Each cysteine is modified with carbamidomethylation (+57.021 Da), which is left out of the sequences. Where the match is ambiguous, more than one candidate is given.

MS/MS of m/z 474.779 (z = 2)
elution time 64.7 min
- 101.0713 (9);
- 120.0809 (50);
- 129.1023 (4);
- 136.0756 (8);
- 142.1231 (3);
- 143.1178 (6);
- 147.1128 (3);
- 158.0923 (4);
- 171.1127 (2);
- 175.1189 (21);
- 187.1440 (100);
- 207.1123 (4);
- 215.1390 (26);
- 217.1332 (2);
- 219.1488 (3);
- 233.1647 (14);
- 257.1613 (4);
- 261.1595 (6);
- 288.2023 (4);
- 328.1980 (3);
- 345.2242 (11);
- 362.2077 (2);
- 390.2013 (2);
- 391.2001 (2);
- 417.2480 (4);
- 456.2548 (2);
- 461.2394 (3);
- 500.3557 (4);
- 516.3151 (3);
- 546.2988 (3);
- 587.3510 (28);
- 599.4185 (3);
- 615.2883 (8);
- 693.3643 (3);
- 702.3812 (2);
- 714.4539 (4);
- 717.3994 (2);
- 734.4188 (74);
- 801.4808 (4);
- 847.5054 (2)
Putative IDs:
#1 TLFLEAVR (99%)
PTMs: none | Elemental formula: C44H73N11O12 | Theoretical neutral mass: 947.5440 Da | Matched intensity: 82% | Bonds covered: 5 of 7 | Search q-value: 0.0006 | Source protein: Protein diaphanous homolog 2 (DIAPH2, O60879) | Location: 1000-1007 | Order taken from the database: L4-E5, A6-V7
Assignments: 120.0809: imm(F) | 143.1178: internal AV-CO | 158.0923: y1-NH3+ | 171.1127: internal AV | 175.1189: y1+ | 187.1440: a2+ | 215.1390: b2+ | 233.1647: internal LF-CO | 257.1613: y2-NH3+ | 261.1595: internal LF | 328.1980: y3-NH3+ | 345.2242: y3+ | 362.2077: b3+ | 390.2013: internal FLE | 456.2548: y4-H2O+ | 461.2394: internal FLEA | 587.3510: y5+ | 717.3994: y6-NH3+ | 734.4188: y6+ | 847.5054: y7+

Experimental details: Sample: Homo sapiens. Sample conditions: strain: VCaP; material: prostate cancer cell line. The digest was prepared with trypsin. Fragment spectra were generated by HCD and measured on Q Exactive Plus.